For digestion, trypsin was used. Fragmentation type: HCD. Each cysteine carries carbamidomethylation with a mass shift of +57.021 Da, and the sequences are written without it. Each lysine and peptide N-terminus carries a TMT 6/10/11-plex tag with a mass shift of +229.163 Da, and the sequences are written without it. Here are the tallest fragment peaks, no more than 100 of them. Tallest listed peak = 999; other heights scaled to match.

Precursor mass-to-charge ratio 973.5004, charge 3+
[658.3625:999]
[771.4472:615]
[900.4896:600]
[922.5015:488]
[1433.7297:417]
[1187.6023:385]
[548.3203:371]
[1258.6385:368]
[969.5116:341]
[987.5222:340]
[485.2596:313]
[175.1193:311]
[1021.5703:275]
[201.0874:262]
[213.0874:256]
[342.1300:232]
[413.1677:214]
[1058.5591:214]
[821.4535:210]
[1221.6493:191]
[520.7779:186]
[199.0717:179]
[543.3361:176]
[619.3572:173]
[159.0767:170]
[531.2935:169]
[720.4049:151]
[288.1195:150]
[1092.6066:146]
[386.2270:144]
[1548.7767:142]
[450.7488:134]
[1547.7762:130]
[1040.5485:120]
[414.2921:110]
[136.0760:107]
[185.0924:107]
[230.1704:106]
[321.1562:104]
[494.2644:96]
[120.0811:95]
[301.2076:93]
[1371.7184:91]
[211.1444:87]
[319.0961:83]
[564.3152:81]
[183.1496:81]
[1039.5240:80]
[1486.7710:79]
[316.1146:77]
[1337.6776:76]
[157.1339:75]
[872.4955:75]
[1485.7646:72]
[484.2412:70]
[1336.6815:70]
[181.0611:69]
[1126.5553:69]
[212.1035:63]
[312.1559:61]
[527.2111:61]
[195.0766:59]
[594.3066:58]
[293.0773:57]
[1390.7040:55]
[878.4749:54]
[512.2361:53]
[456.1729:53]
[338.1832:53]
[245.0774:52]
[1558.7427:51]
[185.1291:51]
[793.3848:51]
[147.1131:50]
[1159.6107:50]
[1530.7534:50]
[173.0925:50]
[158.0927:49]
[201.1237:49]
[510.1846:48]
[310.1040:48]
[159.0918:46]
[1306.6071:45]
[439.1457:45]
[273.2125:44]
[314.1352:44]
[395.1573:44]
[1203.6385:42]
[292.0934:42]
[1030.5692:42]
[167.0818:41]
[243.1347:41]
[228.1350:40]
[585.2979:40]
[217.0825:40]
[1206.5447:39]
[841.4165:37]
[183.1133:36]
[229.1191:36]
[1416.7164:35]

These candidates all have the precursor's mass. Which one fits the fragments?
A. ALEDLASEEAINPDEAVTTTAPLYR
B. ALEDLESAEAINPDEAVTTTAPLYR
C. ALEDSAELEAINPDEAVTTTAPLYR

ALEDLESAEAINPDEAVTTTAPLYR, choice B.

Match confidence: firm
What each peak is:
| m/z | ion |
|---|---|
| 175.1193 | y1 |
| 338.1832 | y2 |
| 548.3203 | y4 |
| 619.3572 | y5 |
| 720.4049 | y6 |
| 821.4535 | y7 |
| 922.5015 | y8 |
| 1021.5703 | y9 |
| 1092.6066 | y10 |
| 1221.6493 | y11 |
| 1336.6815 | y12 |
| 1433.7297 | y13 |
| 1547.7762 | y14 |
| 301.2076 | b1 |
| 414.2921 | b2 |
| 543.3361 | b3 |
| 658.3625 | b4 |
| 771.4472 | b5 |
| 900.4896 | b6 |
| 987.5222 | b7 |
| 1058.5591 | b8 |
| 1187.6023 | b9 |
| 1258.6385 | b10 |
| 1371.7184 | b11 |
| 1485.7646 | b12 |
| 158.0927 | y1-NH3 |
| 321.1562 | y2-NH3 |
| 531.2935 | y4-NH3 |
| 1203.6385 | y11-H2O |
| 1416.7164 | y13-NH3 |
| 1530.7534 | y14-NH3 |
| 969.5116 | b7-H2O |
| 1040.5485 | b8-H2O |
| 273.2125 | a1 |
| 872.4955 | a6 |
| 1030.5692 | a8 |
| 1159.6107 | a9 |
| 157.1339 | AI-CO internal |
| 159.0767 | SA internal |
| 173.0925 | TA internal |
| 183.1133 | VT-H2O internal |
| 183.1496 | PL-CO internal |
| 185.0924 | PD-CO internal |
| 185.1291 | AI internal |
| 199.0717 | ES-H2O internal |
| 201.0874 | AE internal |
| 201.1237 | VT internal |
| 211.1444 | PL internal |
| 212.1035 | NP internal |
| 213.0874 | PD internal |
| 217.0825 | ES internal |
| 228.1350 | IN internal |
| 229.1191 | DL internal |
| 243.1347 | LE internal |
| 245.0774 | ED internal |
| 288.1195 | ESA internal |
| 316.1146 | DEA internal |
| 342.1300 | PDE internal |
| 413.1677 | PDEA internal |
| 456.1729 | NPDE internal |
| 512.2361 | PDEAV internal |
| 136.0760 | imm(Y) |
| 230.1704 | cleaved tag |
| 1337.6776 | y12 iso1 |
| 1486.7710 | b12 iso1 |
| 1548.7767 | y14 iso1 |